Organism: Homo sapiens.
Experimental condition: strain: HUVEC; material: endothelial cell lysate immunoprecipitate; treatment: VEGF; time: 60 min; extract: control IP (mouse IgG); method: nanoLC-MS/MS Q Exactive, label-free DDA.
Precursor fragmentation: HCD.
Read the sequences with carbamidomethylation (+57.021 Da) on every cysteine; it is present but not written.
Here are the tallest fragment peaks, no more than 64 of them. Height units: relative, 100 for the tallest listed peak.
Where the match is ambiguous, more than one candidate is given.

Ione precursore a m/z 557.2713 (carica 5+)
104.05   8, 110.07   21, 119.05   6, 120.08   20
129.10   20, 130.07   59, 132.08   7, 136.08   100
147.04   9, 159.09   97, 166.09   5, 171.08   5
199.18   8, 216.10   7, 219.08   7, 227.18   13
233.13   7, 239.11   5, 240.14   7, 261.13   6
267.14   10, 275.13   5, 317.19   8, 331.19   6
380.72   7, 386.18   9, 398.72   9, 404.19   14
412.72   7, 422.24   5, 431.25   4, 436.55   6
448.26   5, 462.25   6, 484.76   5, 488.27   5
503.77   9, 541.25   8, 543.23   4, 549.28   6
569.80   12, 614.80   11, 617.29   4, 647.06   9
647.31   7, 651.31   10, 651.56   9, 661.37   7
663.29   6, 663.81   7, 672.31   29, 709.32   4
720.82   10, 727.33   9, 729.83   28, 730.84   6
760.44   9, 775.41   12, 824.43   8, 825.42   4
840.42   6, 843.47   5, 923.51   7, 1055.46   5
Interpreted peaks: 104.05: M immonium | 110.07: H immonium | 120.08: F immonium | 136.08: Y immonium | 159.09: W immonium | 166.09: y1 | 199.18: internal-II-CO | 216.10: internal-TN | 227.18: internal-II | 233.13: a2 | 239.11: internal-HT | 261.13: b2 | 267.14: y2 | 275.13: internal-HH | 386.18: y3-H2O | 404.19: y3 | 462.25: b8^2 | 484.76: y7^2 | 503.77: b9-H2O^2 | 541.25: y4 | 549.28: y8^2 | 569.80: b10^2 | 614.80: y9^2 | 663.81: y10-NH3^2 | 672.31: y10^2 | 709.32: y5-H2O | 720.82: y11-H2O^2 | 727.33: y5 | 729.83: y11^2 | 840.42: y6 | 923.51: b8
Likeliest peptide: YPIEHGIITNWDDMEKIWHHTF
Match confidence: 0.99
Modified residues: none; Calculated mass: 2781.3010 Da; Explained intensity: 63%; Bonds covered: 14 of 21; Order not fixed by the main ion series: Y1-P2, I3-I8, T9-N10